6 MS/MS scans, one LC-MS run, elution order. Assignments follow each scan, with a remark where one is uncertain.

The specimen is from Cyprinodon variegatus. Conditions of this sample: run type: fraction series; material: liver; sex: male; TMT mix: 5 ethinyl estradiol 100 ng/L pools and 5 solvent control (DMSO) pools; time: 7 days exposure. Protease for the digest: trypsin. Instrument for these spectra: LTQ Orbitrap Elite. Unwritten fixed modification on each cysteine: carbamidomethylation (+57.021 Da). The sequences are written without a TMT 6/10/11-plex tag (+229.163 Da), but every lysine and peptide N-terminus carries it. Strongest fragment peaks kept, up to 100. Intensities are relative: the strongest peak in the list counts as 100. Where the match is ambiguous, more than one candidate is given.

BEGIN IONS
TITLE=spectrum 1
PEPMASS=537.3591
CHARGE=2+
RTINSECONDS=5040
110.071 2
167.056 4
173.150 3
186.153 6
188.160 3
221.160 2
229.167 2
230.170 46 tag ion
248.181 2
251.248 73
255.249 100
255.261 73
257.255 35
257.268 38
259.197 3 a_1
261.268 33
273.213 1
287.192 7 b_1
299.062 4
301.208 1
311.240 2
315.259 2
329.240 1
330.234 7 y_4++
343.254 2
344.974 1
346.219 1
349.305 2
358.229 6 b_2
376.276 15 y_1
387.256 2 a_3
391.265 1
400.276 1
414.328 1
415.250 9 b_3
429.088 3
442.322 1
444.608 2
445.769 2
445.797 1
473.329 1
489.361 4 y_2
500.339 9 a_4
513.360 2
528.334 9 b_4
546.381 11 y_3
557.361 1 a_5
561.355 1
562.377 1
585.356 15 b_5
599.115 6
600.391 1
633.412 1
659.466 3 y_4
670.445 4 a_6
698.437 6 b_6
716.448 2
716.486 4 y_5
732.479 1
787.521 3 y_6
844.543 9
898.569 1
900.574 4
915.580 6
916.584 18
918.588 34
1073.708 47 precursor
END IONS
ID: GAGLGLK (fairly confident)

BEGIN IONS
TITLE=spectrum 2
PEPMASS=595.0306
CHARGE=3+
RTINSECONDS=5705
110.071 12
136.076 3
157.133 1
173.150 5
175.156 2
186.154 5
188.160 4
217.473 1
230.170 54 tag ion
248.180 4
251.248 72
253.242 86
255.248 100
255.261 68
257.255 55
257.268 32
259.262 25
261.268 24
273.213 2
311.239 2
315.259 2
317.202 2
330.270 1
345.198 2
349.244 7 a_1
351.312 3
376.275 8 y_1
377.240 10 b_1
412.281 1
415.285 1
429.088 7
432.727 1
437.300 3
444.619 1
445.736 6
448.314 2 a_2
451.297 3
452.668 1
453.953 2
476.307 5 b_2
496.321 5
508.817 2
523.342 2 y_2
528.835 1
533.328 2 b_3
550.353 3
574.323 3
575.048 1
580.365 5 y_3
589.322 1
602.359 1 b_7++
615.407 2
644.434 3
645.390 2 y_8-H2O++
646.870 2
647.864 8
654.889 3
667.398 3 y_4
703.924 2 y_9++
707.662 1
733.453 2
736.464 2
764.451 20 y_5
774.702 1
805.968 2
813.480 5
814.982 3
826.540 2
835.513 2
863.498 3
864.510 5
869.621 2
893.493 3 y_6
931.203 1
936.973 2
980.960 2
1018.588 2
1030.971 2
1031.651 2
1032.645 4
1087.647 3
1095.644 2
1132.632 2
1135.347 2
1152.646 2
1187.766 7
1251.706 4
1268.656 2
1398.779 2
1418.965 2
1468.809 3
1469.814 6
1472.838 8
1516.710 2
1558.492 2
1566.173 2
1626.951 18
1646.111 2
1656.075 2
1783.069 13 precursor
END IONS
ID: FVGKEPSGFK (fairly confident)

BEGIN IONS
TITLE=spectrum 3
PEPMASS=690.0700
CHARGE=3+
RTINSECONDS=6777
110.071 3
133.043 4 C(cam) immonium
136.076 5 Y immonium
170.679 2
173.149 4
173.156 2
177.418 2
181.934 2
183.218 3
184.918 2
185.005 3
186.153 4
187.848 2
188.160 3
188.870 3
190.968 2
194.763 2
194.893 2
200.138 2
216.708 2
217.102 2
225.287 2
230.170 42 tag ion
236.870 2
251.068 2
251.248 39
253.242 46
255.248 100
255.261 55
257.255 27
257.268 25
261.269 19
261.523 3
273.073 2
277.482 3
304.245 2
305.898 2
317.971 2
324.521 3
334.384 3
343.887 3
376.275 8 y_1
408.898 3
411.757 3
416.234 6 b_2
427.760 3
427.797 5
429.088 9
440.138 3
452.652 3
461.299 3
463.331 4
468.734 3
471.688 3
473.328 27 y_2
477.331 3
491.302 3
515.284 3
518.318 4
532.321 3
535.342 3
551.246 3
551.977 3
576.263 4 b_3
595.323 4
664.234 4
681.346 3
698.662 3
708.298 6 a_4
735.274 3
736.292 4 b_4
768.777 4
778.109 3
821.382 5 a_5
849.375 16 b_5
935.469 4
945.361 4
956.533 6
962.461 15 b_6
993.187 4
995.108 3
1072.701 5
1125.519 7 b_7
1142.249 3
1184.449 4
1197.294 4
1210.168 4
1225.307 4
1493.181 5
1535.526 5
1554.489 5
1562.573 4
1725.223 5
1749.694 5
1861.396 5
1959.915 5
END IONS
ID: GECCLLYLKPK (fairly confident)

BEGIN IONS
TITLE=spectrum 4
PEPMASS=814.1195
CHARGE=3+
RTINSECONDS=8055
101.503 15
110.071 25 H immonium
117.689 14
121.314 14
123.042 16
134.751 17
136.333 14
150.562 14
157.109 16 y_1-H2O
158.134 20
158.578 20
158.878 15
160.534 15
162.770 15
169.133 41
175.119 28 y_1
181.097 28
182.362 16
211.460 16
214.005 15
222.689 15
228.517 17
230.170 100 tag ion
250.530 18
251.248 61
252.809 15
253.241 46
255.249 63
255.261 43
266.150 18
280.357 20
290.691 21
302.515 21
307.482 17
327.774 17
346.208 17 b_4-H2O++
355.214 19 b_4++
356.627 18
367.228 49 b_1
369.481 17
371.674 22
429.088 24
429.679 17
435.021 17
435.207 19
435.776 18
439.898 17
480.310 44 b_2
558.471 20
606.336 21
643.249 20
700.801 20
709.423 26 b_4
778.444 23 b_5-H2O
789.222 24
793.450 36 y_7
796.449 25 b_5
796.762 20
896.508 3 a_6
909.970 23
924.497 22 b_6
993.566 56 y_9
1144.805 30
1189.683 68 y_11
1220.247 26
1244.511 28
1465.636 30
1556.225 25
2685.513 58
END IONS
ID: HLQTSQPTEPVSLILTSGFR (fairly confident)

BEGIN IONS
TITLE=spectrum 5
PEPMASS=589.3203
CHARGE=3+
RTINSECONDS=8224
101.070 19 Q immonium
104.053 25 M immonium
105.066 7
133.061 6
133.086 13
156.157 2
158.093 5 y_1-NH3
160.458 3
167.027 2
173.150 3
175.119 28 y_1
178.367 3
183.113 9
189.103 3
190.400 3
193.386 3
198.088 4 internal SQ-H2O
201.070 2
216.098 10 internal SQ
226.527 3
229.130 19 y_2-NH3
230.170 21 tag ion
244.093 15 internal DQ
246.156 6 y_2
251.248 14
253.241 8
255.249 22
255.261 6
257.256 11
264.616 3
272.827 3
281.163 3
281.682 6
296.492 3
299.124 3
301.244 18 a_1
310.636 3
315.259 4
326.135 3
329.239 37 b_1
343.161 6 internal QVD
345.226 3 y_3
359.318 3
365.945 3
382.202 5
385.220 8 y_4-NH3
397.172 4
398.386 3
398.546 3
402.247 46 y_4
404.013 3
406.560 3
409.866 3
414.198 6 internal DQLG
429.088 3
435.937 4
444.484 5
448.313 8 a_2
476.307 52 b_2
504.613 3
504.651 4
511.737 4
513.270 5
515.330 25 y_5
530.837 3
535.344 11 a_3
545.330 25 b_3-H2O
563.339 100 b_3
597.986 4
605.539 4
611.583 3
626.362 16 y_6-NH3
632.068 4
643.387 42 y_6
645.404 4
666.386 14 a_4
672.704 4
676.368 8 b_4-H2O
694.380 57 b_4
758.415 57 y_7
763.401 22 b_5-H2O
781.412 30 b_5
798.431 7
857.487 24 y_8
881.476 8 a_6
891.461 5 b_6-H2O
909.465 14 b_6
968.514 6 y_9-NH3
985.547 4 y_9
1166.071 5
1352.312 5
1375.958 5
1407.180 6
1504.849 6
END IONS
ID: VFSMSQVDQLGVAR (confident)

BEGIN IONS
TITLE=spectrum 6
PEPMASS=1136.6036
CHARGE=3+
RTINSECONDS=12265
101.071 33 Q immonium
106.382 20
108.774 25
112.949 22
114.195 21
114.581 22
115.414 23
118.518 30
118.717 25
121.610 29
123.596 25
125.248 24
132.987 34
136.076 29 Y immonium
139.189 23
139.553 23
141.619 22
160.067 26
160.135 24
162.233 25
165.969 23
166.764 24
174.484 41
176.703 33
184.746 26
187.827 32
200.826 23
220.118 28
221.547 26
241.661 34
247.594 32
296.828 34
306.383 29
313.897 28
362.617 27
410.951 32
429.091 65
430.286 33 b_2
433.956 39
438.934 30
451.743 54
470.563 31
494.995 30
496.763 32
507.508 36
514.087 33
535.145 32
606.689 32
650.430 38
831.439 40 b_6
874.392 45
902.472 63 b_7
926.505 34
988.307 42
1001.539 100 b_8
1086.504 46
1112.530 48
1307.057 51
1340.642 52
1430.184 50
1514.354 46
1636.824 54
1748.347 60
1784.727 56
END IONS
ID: ISQSADAVNQYIVSLQTQAAPLTQDFLTR (tentative)